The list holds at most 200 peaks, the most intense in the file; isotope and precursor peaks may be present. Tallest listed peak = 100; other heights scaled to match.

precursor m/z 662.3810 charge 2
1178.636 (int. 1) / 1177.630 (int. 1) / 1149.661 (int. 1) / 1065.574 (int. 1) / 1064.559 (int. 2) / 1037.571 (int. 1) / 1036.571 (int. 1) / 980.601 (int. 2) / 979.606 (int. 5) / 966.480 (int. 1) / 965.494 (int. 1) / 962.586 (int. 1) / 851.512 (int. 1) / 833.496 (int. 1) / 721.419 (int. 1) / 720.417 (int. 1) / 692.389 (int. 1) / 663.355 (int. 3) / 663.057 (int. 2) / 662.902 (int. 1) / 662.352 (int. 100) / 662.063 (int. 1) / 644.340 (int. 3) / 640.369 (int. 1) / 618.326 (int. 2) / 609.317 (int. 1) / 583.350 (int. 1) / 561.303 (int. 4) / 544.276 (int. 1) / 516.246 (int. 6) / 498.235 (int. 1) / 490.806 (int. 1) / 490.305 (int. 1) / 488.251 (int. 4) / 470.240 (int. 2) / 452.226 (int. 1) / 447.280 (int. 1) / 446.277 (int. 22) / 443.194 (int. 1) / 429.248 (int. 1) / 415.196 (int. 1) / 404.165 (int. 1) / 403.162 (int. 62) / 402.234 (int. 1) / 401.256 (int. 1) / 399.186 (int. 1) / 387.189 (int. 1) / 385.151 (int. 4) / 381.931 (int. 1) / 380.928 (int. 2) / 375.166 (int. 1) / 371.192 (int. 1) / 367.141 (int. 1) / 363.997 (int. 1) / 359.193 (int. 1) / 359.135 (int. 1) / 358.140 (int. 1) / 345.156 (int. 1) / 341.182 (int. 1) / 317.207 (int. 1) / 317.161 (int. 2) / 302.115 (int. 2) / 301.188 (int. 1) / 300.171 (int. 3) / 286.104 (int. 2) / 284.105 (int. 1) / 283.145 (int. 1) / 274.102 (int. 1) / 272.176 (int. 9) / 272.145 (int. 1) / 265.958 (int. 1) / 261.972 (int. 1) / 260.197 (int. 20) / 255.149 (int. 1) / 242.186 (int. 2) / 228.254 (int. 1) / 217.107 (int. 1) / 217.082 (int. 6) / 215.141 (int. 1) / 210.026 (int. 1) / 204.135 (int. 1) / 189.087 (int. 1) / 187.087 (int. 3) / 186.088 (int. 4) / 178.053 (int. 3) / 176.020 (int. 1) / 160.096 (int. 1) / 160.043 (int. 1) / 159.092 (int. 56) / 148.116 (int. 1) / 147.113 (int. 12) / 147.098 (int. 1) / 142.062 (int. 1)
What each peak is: 147.113 y1, 260.197 y2, 979.606 y10, 490.305 y10^2, 583.350 y11^2, 345.156 b2, 965.494 b9, 1064.559 b10, 242.186 y2-H2O, 962.586 y10-NH3, 317.161 a2, 1036.571 a10, 159.092 immonium W, 148.116 y1+i, 160.096 immonium W+i, 490.806 y10^2+i, 980.601 y10+i, 1037.571 a10+i
Sequences that fit:
1. [+57.0215]-TWPARPAGAVLK [weak]
Observed mass: 1322.747 Da

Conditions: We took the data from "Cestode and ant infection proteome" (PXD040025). The analysed material came from Temnothorax nylanderi. Digestion: trypsin. Precursors were fragmented using HCD; instrument: Q Exactive HF.